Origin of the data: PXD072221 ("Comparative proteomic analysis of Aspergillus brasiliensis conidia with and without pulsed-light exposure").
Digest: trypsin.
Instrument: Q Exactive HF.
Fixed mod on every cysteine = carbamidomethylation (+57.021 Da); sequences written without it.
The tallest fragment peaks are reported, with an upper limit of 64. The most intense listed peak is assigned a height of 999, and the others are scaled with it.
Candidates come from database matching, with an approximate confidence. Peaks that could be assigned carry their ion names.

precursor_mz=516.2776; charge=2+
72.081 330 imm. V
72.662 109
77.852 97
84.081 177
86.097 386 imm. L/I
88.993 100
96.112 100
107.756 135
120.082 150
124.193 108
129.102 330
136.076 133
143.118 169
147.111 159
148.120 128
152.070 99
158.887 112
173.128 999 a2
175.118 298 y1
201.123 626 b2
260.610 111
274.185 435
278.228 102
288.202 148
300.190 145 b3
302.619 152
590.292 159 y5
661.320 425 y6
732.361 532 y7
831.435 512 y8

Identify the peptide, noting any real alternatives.
SIVAAATNER, 99%

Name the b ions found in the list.
b2 and b3.

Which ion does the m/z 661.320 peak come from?
What appears at m/z 661.320 is y6, namely the last 6 residues (AATNER), charge 1+.